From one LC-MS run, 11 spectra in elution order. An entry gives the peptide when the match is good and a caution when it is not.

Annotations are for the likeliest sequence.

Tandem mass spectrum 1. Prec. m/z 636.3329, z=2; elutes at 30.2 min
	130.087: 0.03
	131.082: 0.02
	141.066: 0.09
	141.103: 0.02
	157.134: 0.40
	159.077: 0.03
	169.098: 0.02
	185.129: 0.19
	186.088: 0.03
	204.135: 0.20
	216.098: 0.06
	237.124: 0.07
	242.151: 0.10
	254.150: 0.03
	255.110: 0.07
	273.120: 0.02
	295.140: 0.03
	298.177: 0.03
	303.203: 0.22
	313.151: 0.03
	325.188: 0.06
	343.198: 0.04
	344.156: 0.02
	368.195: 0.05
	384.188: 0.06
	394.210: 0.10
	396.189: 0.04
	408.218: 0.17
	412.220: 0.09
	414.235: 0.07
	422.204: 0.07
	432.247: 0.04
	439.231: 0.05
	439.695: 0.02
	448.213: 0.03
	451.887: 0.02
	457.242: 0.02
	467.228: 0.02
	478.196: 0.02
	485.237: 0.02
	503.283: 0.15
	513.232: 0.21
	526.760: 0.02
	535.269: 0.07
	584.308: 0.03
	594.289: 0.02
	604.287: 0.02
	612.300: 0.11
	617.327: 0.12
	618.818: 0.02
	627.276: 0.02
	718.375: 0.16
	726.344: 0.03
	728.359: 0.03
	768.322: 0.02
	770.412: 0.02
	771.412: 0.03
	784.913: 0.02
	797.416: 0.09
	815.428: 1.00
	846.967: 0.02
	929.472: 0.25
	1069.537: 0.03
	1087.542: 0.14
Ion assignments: no assignments
Top hit: none found

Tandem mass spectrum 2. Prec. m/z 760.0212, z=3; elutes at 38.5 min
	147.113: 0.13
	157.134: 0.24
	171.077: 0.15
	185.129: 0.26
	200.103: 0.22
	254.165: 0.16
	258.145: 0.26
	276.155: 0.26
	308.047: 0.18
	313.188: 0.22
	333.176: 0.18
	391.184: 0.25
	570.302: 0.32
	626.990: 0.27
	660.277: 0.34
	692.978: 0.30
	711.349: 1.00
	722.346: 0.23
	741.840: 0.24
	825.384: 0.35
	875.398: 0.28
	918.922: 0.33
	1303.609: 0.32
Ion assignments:
147.11	y1
276.16	y2
391.18	y3
1303.61	y10
875.40	y14++
918.92	y15++
185.13	b2
313.19	b3
258.15	y2-H2O
157.13	a2
Top hit: LAQESTMDVENDK(cam)QQLDEK [0.10]; or LAQESTMDVE(cam)NDKQQLDEK [0.10]; or LAQESTMDVEND(cam)KQQLDEK [0.10]

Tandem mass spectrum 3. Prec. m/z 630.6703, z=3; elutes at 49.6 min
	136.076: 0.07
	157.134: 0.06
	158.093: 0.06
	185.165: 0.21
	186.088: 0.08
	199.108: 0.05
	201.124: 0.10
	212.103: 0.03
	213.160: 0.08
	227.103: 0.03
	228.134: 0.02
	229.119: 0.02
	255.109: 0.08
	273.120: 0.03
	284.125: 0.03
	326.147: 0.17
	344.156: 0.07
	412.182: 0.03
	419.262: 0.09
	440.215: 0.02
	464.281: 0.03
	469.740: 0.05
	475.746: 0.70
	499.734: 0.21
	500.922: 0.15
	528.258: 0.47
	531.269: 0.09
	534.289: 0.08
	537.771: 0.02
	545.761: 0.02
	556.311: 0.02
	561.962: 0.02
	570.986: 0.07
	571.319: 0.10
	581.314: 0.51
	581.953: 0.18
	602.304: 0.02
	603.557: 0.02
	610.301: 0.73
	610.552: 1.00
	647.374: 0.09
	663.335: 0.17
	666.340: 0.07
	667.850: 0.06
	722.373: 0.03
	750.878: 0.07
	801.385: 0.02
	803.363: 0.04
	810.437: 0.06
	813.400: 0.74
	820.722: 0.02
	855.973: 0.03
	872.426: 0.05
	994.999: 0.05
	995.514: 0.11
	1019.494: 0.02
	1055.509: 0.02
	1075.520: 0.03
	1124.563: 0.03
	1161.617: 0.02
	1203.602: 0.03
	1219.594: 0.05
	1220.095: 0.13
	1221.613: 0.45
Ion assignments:
419.26	y3
534.29	y4
647.37	y5
810.44	y6
995.51	y8
1124.56	y9
1221.61	y10
667.85	y11++
213.16	b2
556.31	b6
1203.60	y10-H2O
602.30	y10-H2O++
185.17	a2
136.08	immonium Y
Top hit: VLNASAIPEGQYIDSK(cam)K [0.60]; or VLNASAIPEGQYIDSKK(cam) [0.10]

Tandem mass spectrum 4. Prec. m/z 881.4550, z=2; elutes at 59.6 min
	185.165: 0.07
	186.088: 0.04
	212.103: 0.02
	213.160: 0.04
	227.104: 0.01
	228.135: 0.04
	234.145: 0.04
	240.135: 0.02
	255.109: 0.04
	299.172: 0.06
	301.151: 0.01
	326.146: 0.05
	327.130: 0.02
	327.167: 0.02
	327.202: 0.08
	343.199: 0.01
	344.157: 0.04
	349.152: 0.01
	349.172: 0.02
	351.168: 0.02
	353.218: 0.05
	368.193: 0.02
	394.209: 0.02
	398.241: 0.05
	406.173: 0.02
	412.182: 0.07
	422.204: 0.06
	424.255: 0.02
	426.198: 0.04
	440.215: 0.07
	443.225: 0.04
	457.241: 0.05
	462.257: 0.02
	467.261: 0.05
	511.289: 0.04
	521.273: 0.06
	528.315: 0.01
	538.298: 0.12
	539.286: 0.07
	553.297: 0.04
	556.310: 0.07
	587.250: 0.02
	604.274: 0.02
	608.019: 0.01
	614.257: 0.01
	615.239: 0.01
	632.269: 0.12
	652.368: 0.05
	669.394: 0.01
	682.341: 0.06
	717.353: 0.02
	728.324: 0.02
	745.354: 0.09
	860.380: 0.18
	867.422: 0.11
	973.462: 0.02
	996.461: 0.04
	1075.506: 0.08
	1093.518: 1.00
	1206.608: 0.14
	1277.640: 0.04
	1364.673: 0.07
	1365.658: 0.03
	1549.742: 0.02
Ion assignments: no assignments
Top hit: not identified

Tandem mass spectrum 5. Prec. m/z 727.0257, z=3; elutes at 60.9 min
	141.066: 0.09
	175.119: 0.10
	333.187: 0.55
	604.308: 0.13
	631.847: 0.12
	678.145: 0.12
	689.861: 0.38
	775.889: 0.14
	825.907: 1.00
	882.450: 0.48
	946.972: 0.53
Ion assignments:
175.12	y1
333.19	y3
604.31	y5
631.85	y10++
825.91	y14++
882.45	y15++
946.97	y16++
141.07	b2-H2O
Top hit: GTQEITGDDRFELIK(fo)DGTR [0.35]

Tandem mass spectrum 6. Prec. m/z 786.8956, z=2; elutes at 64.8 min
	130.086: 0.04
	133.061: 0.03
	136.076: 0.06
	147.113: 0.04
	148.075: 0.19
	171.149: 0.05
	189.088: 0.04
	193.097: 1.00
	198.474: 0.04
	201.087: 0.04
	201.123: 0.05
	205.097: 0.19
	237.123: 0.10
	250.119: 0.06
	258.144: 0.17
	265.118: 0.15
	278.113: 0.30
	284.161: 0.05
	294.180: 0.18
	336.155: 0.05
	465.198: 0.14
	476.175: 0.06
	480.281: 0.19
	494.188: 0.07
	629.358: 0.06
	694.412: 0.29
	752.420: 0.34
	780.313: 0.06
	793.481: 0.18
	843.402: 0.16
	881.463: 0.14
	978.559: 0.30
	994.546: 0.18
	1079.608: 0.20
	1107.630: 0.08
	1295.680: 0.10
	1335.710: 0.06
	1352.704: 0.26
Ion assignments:
147.11	y1
294.18	y2
480.28	y4
694.41	y6
793.48	y7
978.56	y9
1079.61	y10
1295.68	y12
1352.70	y13
278.11	b2
494.19	b4
780.31	b7
130.09	y1-NH3
476.18	b4-H2O
193.10	a1
250.12	a2
201.12	int VT
136.08	immonium Y
Top hit: (cam)-YGSETGQVTISVFK [0.80]

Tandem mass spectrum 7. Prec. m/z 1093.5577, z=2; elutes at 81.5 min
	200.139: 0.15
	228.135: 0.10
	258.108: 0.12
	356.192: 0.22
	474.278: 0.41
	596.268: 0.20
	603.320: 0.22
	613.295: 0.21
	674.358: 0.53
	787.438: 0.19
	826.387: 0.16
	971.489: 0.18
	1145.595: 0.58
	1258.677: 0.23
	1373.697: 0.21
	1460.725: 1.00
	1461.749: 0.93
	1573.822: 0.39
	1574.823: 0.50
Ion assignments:
474.28	y4
603.32	y5
674.36	y6
787.44	y7
1145.60	y10
1258.68	y11
1373.70	y12
1460.73	y13
1573.82	y14
228.14	b2
356.19	b3
613.30	b5
971.49	y17-NH3++
596.27	b5-NH3
200.14	a2
258.11	int QE
1574.82	y14 13C
Top hit: NLQQEISDLTEQIAEGGK(cam)R [0.70]

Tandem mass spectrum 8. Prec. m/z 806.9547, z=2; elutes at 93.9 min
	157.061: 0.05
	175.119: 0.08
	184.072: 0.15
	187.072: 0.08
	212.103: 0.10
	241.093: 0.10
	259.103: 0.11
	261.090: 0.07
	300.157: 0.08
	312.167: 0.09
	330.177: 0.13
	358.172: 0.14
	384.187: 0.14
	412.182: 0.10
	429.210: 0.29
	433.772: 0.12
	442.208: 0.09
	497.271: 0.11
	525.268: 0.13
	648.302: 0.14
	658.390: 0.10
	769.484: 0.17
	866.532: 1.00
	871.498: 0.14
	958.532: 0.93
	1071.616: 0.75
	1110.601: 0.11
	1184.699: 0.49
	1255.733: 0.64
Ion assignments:
175.12	y1
658.39	y5
871.50	y7
958.53	y8
1071.62	y9
1184.70	y10
1255.73	y11
259.10	b3
358.17	b4
429.21	b5
184.07	b2-H2O
241.09	b3-H2O
330.18	a4
Top hit: (cam)-GSGVALLSNVEQLLR [0.50]

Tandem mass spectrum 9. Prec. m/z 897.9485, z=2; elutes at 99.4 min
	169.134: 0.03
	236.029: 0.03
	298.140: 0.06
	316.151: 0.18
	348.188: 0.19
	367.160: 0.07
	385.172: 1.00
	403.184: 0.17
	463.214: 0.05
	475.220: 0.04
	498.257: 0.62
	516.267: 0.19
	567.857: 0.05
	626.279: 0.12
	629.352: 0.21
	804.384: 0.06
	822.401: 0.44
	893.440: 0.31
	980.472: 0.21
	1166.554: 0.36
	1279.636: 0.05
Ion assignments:
348.19	y4
463.21	y5
626.28	y6
822.40	y8
893.44	y9
980.47	y10
1166.55	y11
1279.64	y12
316.15	b3
403.18	b4
516.27	b5
629.35	b6
804.38	y8-H2O
298.14	b3-H2O
385.17	b4-H2O
498.26	b5-H2O
475.22	int PVYD
Top hit: (fo)-STVSLIWSAPVYDGGSK [0.85]
Elemental formula: C81H123N19O27; Explained intensity: 96%; Bonds covered: 10 of 16

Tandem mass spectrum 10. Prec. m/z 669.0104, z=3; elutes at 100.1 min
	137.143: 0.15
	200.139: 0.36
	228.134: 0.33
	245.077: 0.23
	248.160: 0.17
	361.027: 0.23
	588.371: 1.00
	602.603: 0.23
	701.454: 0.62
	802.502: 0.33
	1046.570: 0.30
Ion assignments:
248.16	y2
588.37	y5
701.45	y6
802.50	y7
1046.57	y9
228.13	b2
200.14	a2
245.08	int DE
Top hit: NLTEEMAGLDETIAK(fo)LTK [0.40]

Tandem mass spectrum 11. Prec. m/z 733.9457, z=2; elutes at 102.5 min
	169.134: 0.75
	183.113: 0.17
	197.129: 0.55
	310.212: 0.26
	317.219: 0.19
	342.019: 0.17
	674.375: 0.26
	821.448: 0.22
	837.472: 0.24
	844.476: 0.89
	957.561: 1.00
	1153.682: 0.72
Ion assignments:
674.38	y5
844.48	y7
957.56	y8
1153.68	y10
183.11	b2-H2O
169.13	int PV-CO
197.13	int PV
310.21	int LPV
Top hit: ISLPVIGLDE(cam)LLK [0.15]; or ISLPVIGLDELLK(cam) [0.10]; or ISLPVIGLD(cam)ELLK [0.10]

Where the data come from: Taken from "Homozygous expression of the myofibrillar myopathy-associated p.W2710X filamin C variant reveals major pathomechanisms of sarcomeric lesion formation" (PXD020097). The material is from Mus musculus. Laser microdissection of type I and II soleus fiber sarcoplasm; formic acid lysis, reduction/alkylation, tryptic digestion; ~200 ng peptides on UltiMate 3000 nano LC coupled to Q Exactive, label-free DDA; Mascot search, spectral counting. Recorded for this sample: material: soleus muscle fiber sarcoplasm, laser-microdissected; extract: tryptic digest. Digestion: trypsin. Mass spectrometer: Q Exactive.